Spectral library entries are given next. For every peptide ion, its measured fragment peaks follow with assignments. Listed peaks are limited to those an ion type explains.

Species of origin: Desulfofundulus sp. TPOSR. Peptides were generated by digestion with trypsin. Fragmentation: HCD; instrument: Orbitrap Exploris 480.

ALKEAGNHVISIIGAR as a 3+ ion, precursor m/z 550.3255
[110.072]=27 = imm(H)
[157.134]=32 = a2
[175.120]=7 = y1
[185.129]=10 = b2
[303.178]=10 = y3
[411.219]=52 = b8^2
[416.264]=15 = y4
[442.269]=6 = b4
[460.752]=17 = b9^2
[483.295]=7 = y9^2
[488.948]=14 = y14^3
[529.346]=10 = y5
[568.827]=7 = y11^2
[604.350]=19 = y12^2
[616.380]=55 = y6
[659.870]=15 = y13-18^2
[668.874]=30 = y13^2
[684.375]=10 = b7
[724.414]=8 = y14-17^2
[729.464]=100 = y7
[732.922]=39 = y14^2
[821.433]=13 = b8
[828.533]=23 = y8
Reliability: secure, 99%

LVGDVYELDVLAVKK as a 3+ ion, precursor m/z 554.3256
[129.103]=62 = y1-18
[136.076]=37 = imm(Y)
[147.113]=14 = y1
[185.166]=100 = a2
[213.161]=30 = b2
[272.126]=44 = internal VGD
[275.210]=12 = y2
[466.269]=16 = b5-18
[558.400]=22 = y5
[589.345]=11 = y10^2
[657.475]=13 = y6
[724.909]=23 = y13^2
[765.439]=14 = y14-18^2
[772.499]=35 = y7
[885.584]=43 = y8
[1014.628]=33 = y9
[1177.688]=36 = y10
Reliability: secure, 99%

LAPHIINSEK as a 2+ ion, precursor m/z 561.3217
[110.072]=10 = imm(H)
[129.103]=29 = y1-18
[130.087]=6 = y1-17
[147.113]=16 = y1
[157.133]=15 = a2
[185.130]=13 = b2
[199.182]=20 = internal II-28
[207.125]=6 = internal PH-28
[227.177]=17 = internal II
[235.120]=34 = internal PH
[251.152]=7 = internal HI
[420.734]=50 = y7^2
[469.260]=100 = y8^2
[477.232]=9 = y4
[504.781]=8 = y9^2
[590.314]=20 = y5
[703.402]=43 = y6
[840.471]=14 = y7
[937.510]=18 = y8
Reliability: secure, 99%

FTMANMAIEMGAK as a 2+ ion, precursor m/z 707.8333
[104.053]=57 = imm(M)
[120.081]=81 = imm(F)
[129.103]=22 = y1-18
[147.113]=10 = y1
[175.091]=14 = internal MA-28
[203.086]=12 = internal MA
[205.101]=14 = internal TM-28
[221.129]=71 = a2
[231.114]=52 = b2-18
[233.097]=13 = internal TM
[249.124]=54 = b2
[275.173]=20 = y3
[304.135]=7 = internal TMA
[317.130]=31 = internal MAN
[362.154]=42 = b3-18
[380.165]=12 = b3
[388.164]=9 = internal ANMA
[406.213]=42 = y4
[451.204]=7 = b4
[517.245]=9 = y5-18
[535.256]=47 = y5
[548.215]=9 = b5-17
[648.341]=46 = y6
[719.378]=100 = y7
[850.420]=52 = y8
[947.442]=9 = y9-17
[964.464]=91 = y9
[1018.472]=11 = y10-17
[1035.501]=100 = y10
[1166.542]=71 = y11
[1267.589]=13 = y12
Reliability: secure, 99%

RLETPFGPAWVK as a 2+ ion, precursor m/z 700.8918
[120.081]=26 = imm(F)
[129.103]=46 = y1-18
[130.087]=20 = y1-17
[147.113]=42 = y1
[159.092]=82 = imm(W)
[246.182]=29 = y2
[432.263]=17 = y3
[449.744]=18 = b8^2
[485.262]=16 = b9^2
[578.301]=18 = b10^2
[692.376]=23 = precursor-17^2
[801.428]=43 = b7
[941.524]=21 = a9
[969.519]=100 = b9
[1127.603]=25 = a10
[1155.602]=54 = b10
[1226.665]=19 = y11-18
[1254.668]=33 = b11
Reliability: secure, 99%